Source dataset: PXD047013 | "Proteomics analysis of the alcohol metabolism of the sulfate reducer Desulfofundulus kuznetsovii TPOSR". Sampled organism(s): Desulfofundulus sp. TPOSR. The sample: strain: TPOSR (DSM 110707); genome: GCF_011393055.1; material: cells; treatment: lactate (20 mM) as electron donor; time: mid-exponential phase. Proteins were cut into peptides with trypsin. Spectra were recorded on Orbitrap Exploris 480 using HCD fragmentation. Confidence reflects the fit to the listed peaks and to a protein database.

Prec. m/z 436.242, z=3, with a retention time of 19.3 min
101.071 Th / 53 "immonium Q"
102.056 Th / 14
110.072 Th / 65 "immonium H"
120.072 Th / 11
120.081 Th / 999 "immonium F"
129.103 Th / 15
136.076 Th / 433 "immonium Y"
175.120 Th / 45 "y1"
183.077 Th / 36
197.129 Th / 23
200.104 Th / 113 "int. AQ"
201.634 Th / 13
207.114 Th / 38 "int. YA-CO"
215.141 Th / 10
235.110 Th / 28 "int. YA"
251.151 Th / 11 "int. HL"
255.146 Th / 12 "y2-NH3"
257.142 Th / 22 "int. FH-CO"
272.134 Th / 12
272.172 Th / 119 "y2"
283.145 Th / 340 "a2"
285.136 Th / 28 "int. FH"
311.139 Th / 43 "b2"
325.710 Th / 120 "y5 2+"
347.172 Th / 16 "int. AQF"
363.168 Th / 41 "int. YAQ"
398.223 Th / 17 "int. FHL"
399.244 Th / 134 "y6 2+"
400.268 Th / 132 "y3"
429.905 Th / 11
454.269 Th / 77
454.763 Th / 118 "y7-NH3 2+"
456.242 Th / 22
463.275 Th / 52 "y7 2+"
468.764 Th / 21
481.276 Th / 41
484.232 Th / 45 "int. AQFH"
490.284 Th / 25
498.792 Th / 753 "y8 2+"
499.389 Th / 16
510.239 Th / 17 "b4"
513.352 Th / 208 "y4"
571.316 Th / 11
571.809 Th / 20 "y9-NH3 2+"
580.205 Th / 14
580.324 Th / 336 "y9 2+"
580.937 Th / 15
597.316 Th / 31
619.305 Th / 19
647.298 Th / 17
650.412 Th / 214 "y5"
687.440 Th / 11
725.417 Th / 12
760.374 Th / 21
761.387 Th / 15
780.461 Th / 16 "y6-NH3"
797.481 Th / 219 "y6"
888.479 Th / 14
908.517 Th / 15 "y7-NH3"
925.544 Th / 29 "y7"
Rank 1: FYAQFHLKPR
Reliability: 0.99
Other possibilities: none found
Modified residues: none | Chemical formula: C64H91N17O13 | Monoisotopic mass: 1305.6982 Da | Share of listed intensity explained: 90% | Bonds covered: 9 of 9 | Termini: one end was not made by the enzyme